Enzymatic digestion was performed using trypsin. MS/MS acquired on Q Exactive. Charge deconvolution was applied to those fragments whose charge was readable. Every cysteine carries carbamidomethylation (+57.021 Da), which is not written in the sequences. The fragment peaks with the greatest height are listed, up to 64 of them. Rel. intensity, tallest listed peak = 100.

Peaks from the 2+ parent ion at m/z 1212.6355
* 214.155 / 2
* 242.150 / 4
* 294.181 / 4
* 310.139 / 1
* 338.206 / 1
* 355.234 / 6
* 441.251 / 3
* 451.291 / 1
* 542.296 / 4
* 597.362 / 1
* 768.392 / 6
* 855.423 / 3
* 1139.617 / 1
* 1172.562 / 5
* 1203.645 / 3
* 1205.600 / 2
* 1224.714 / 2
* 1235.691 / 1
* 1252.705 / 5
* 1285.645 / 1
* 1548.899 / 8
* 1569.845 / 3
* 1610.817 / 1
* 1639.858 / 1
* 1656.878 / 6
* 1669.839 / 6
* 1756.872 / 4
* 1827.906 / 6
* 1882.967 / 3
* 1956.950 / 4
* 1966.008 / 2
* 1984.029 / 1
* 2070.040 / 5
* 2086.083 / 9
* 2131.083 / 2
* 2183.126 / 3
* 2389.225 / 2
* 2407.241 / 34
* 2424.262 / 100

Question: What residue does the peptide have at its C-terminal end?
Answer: K, lysine.

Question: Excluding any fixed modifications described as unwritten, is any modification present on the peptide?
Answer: No reportable modification.

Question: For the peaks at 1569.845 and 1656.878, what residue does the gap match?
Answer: The observed gap, 87.033, agrees with the residue mass of serine (S), 87.032.

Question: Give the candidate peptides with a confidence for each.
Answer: QLIIEASPMRLPGYSPETFFK
Probability correct: 99%
Other candidates: none

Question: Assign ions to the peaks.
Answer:
| m/z | ion |
|---|---|
| 214.155 | a2 |
| 242.150 | b2 |
| 294.181 | y2 |
| 338.206 | b3-NH3 |
| 355.234 | b3 |
| 441.251 | y3 |
| 451.291 | b4-NH3 |
| 542.296 | y4 |
| 597.362 | b5 |
| 768.392 | y6 |
| 855.423 | y7 |
| 1139.617 | b10 |
| 1172.562 | y10 |
| 1224.714 | a11 |
| 1235.691 | b11-NH3 |
| 1252.705 | b11 |
| 1285.645 | y11 |
| 1569.845 | b14 |
| 1639.858 | b15-NH3 |
| 1656.878 | b15 |
| 1669.839 | y14 |
| 1756.872 | y15 |
| 1827.906 | y16 |
| 1882.967 | b17 |
| 1956.950 | y17 |
| 1966.008 | b18-H2O |
| 1984.029 | b18 |
| 2070.040 | y18 |
| 2131.083 | b19 |
| 2183.126 | y19 |
| 2424.262 | p |

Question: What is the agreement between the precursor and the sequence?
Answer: We calculate m/z 1212.6352, so the error is +0.2 ppm.

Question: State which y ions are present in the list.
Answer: y2, y3, y4, y6, y7, y10, y11, y14, y15, y16, y17, y18 and y19.

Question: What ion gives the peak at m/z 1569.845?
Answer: m/z 1569.845 represents b14, namely the first 14 residues (QLIIEASPMRLPGY), charge 1+.